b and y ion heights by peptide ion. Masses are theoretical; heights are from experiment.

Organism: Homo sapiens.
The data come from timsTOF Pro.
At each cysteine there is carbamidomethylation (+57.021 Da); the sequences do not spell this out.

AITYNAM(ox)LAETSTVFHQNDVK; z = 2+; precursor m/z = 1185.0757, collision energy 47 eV
286.176 <63.33> "b3"
475.251 <51.12> "y4"
563.282 <50.00> "b5"
603.310 <32.23> "y5"
634.320 <44.43> "b6"
740.369 <28.88> "y6"
887.437 <52.25> "y7"
894.439 <37.77> "b8"
965.476 <65.58> "b9"
1087.553 <100.00> "y9"
1094.519 <75.54> "b10"
1174.585 <60.01> "y10"
1275.633 <11.11> "y11"
1404.675 <28.88> "y12"
1475.713 <11.11> "y13"

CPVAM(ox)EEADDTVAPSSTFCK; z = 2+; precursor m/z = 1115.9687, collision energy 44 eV
357.159 <30.71> "b3"
428.196 <40.16> "b4"
454.212 <72.46> "y3"
555.260 <41.72> "y4"
575.232 <46.46> "b5"
704.274 <9.45> "b6"
826.376 <100.00> "y7"
833.317 <18.90> "b7"
897.413 <40.16> "y8"
996.482 <19.69> "y9"
1019.381 <44.09> "b9"
1097.530 <40.16> "y10"
1134.408 <58.25> "b10"
1235.455 <38.57> "b11"
1334.524 <37.01> "b12"
1398.621 <29.13> "y13"
1405.561 <27.56> "b13"

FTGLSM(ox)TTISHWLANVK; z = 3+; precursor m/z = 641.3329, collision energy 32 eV
246.181 <34.33> "y2"
249.123 <59.18> "b2"
306.145 <59.18> "b3"
360.224 <22.49> "y3"
365.716 <20.12> "y6(2+)"
419.229 <20.12> "b4"
431.261 <51.46> "y4"
434.245 <42.60> "y7(2+)"
477.761 <63.33> "y8(2+)"
506.261 <5.92> "b5"
534.303 <35.50> "y9(2+)"
544.345 <46.14> "y5"
584.827 <26.64> "y10(2+)"
635.351 <50.88> "y11(2+)"
708.869 <100.00> "y12(2+)"
730.425 <7.10> "y6"
752.385 <71.58> "y13(2+)"
808.927 <13.61> "y14(2+)"
837.438 <62.74> "y15(2+)"
855.392 <16.56> "b8"
867.484 <30.18> "y7"
887.961 <34.91> "y16(2+)"
888.443 <27.81> "b16(2+)"
954.516 <37.87> "y8"
1067.600 <30.76> "y9"
1168.647 <17.16> "y10"

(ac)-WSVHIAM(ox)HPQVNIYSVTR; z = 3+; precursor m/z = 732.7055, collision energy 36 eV
442.210 <16.92> "b7(2+)"
552.257 <33.84> "b4"
588.822 <100.00> "y10(2+)"
623.295 <46.92> "b10(2+)"
625.330 <24.61> "y5"
657.352 <54.64> "y11(2+)"
665.341 <72.31> "b5"
736.378 <36.16> "b6"
738.414 <27.69> "y6"
766.388 <44.60> "y13(2+)"
822.930 <49.22> "y14(2+)"
852.457 <66.16> "y7"
883.413 <39.23> "b7"
891.459 <50.00> "y15(2+)"
951.526 <8.46> "y8"
984.510 <43.85> "y17(2+)"
1020.472 <40.77> "b8"
1079.584 <35.38> "y9"
1176.637 <83.84> "y10"
1531.769 <21.53> "y13"

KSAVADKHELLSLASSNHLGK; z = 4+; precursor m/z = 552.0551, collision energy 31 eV
287.171 <25.71> "b3"
317.218 <26.34> "y3"
371.696 <34.79> "y7(2+)"
407.214 <31.03> "y8(2+)"
419.233 <30.71> "b8(2+)"
454.277 <31.67> "y4"
457.277 <26.64> "b5"
463.756 <30.10> "y9(2+)"
483.754 <16.93> "b9(2+)"
507.272 <19.12> "y10(2+)"
540.296 <30.40> "b10(2+)"
568.320 <21.63> "y5"
572.304 <17.87> "b6"
596.838 <34.47> "b11(2+)"
640.354 <26.64> "b12(2+)"
655.352 <41.06> "y6"
696.896 <28.83> "b13(2+)"
700.399 <14.42> "b7"
732.414 <17.24> "b14(2+)"
742.384 <100.00> "y7"
753.407 <21.63> "y14(2+)"
775.930 <17.87> "b15(2+)"
813.421 <30.10> "y8"
819.446 <26.03> "b16(2+)"
876.468 <6.90> "b17(2+)"
926.505 <30.40> "y9"
960.021 <17.55> "y18(2+)"
966.500 <28.22> "b9"
1013.537 <3.13> "y10"
1079.584 <10.03> "b10"
1126.621 <11.29> "y11"
1192.668 <3.45> "b11"
1368.748 <13.79> "y13"
1633.902 <3.13> "y15"

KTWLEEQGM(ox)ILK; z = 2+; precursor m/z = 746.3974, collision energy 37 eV
260.197 <40.16> "y2"
373.281 <35.25> "y3"
416.229 <45.09> "b3"
520.316 <17.21> "y4"
529.313 <8.20> "b4"
577.338 <17.21> "y5"
658.356 <50.00> "b5"
705.396 <100.00> "y6"
787.398 <32.79> "b6"
834.439 <87.70> "y7"
915.457 <31.15> "b7"
963.482 <40.99> "y8"
972.479 <45.90> "b8"
1076.566 <18.03> "y9"
1119.514 <10.66> "b9"
1232.598 <36.89> "b10"
1262.645 <8.20> "y10"
1345.682 <8.20> "b11"

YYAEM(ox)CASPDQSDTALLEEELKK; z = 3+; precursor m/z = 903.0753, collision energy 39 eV
275.208 <69.24> "y2"
327.134 <88.87> "b2"
388.292 <30.76> "y3"
398.171 <57.28> "b3"
444.755 <41.02> "y7(2+)"
517.334 <58.98> "y4"
527.214 <52.15> "b4"
644.853 <50.44> "y11(2+)"
646.377 <36.74> "y5"
674.249 <23.07> "b5"
688.369 <42.72> "y12(2+)"
752.399 <40.16> "y13(2+)"
775.420 <82.91> "y6"
809.912 <87.16> "y14(2+)"
834.280 <22.22> "b6"
858.439 <82.03> "y15(2+)"
888.504 <92.29> "y7"
901.955 <41.02> "y16(2+)"
905.317 <24.78> "b7"
937.473 <34.18> "y17(2+)"
992.349 <33.33> "b8"
1001.588 <8.54> "y8"
1017.488 <72.66> "y18(2+)"
1072.625 <90.58> "y9"
1091.006 <51.27> "y19(2+)"
1155.527 <34.18> "y20(2+)"
1173.672 <41.02> "y10"
1191.046 <100.00> "y21(2+)"
1204.429 <53.86> "b10"
1272.578 <62.40> "y22(2+)"
1288.699 <21.36> "y11"
1332.487 <31.62> "b11"
1375.731 <23.07> "y12"
1503.790 <8.54> "y13"

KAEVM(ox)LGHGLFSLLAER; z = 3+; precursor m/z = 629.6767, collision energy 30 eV
329.182 <40.62> "b3"
375.199 <50.00> "y3"
428.250 <7.81> "b4"
441.729 <24.22> "b8(2+)"
470.239 <100.00> "b9(2+)"
488.283 <32.03> "y4"
503.290 <35.94> "y9(2+)"
526.781 <75.78> "b10(2+)"
571.819 <63.28> "y10(2+)"
575.286 <51.56> "b5"
600.316 <34.38> "b11(2+)"
600.330 <45.31> "y11(2+)"
601.367 <56.25> "y5"
643.832 <45.31> "b12(2+)"
688.399 <60.16> "y6"
700.374 <69.53> "b13(2+)"
730.390 <47.66> "y13(2+)"
745.391 <23.44> "b7"
779.924 <25.00> "y14(2+)"
835.467 <61.72> "y7"
844.445 <57.81> "y15(2+)"
879.964 <33.59> "y16(2+)"
948.551 <28.12> "y8"
1005.573 <35.94> "y9"

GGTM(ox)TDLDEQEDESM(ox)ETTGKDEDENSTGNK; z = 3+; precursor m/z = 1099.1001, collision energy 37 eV
363.133 <62.94> "b4"
464.181 <53.71> "b5"
506.257 <25.00> "y5"
579.208 <26.86> "b6"
692.292 <35.18> "b7"
697.805 <24.07> "y13(2+)"
748.329 <50.00> "y14(2+)"
807.319 <69.43> "b8"
864.369 <53.71> "y8"
929.884 <54.64> "y17(2+)"
936.362 <18.52> "b9"
994.405 <50.00> "y18(2+)"
1051.919 <57.42> "y19(2+)"
1064.420 <43.53> "b10"
1094.431 <57.42> "b20(2+)"
1108.439 <71.29> "y10"
1116.440 <36.11> "y20(2+)"
1151.944 <40.75> "b21(2+)"
1180.469 <42.60> "y21(2+)"
1244.991 <31.47> "y22(2+)"
1293.555 <35.18> "y12"
1302.504 <100.00> "y23(2+)"
1308.490 <64.79> "b12"
1467.083 <10.19> "y26(2+)"

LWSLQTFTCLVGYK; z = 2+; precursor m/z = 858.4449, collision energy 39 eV
300.171 <100.00> "b2"
310.176 <16.87> "y2"
367.198 <20.78> "y3"
387.203 <43.53> "b3"
466.266 <33.25> "y4"
500.287 <14.67> "b4"
579.350 <32.76> "y5"
628.345 <19.56> "b5"
729.393 <28.37> "b6"
739.381 <12.72> "y6"
840.428 <13.45> "y7"
876.461 <11.49> "b7"
977.509 <9.53> "b8"
987.497 <24.94> "y8"
1088.545 <30.08> "y9"
1137.540 <7.09> "b9"
1216.603 <18.82> "y10"
1250.624 <6.36> "b10"
1329.687 <11.98> "y11"
1349.692 <11.49> "b11"
1416.719 <6.36> "y12"
1602.798 <8.56> "y13"

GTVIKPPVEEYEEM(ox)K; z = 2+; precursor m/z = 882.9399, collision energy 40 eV
258.145 <76.17> "b3"
294.148 <77.00> "y2"
371.229 <100.00> "b4"
499.324 <42.85> "b5"
552.233 <54.79> "y4"
596.377 <40.48> "b6"
715.297 <35.72> "y5"
1169.503 <18.25> "y9"
1266.556 <62.70> "y10"
1342.689 <23.01> "b12"
1394.651 <36.50> "y11"